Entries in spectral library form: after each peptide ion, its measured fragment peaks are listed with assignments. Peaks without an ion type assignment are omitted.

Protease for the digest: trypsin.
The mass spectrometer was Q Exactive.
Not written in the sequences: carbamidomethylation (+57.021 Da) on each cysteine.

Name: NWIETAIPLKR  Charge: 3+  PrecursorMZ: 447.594
[102.055 30] = Imm-E
[145.096 26] = internal TA-CO
[159.091 218] = Imm-W
[173.092 35] = internal TA
[175.118 193] = y(1)
[183.149 101] = internal IP-CO
[211.144 36] = internal IP
[215.139 92] = internal IE-CO
[243.134 69] = internal IE
[273.134 234] = a(2)
[284.099 18] = b(2)-NH3
[286.184 44] = y(2)-NH3
[301.129 66] = b(2)
[303.212 49] = y(2)
[339.238 23] = internal PLK
[416.297 72] = y(3)
[496.322 94] = y(4)-NH3
[513.350 999] = y(4)
[626.435 92] = y(5)
[697.472 87] = y(6)
[798.517 195] = y(7)
[927.557 95] = y(8)
Estimated confidence: almost certain

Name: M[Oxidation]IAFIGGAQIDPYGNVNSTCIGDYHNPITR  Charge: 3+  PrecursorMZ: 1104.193
[233.132 234] = a(2)
[261.127 259] = b(2)
[268.166 84] = b(3)-CH4SO
[304.170 14] = a(3)
[314.147 44] = internal GGAQ
[318.146 23] = internal PYG
[332.164 456] = b(3)
[332.198 28] = internal IAF
[415.234 64] = b(4)-CH4SO
[432.189 39] = internal PYGN
[451.238 58] = a(4)
[479.233 176] = b(4)
[486.304 306] = y(4)
[528.320 20] = b(5)-CH4SO
[531.259 32] = internal PYGNV
[564.323 34] = a(5)
[592.317 34] = b(5)
[600.349 168] = y(5)
[737.407 129] = y(6)
[824.388 14] = y(14)²⁺
[900.470 357] = y(7)
[959.451 15] = y(17)²⁺
[1015.491 74] = y(8)
[1040.973 19] = y(18)²⁺
[1072.518 361] = y(9)
[1185.600 112] = y(10)
[1345.636 132] = y(11)
[1360.130 81] = y(25)²⁺
[1446.682 100] = y(12)
[1533.716 181] = y(13)
[1630.719 40] = y(14)-NH3
[1647.759 345] = y(14)
[1746.822 92] = y(15)
[1917.886 253] = y(17)
[2159.986 269] = y(19)-H2O
[2178.010 999] = y(19)
[2293.017 169] = y(20)
[2517.158 37] = y(22)-NH3
[2719.253 65] = y(25)
[2979.414 40] = y(27)
Estimated confidence: almost certain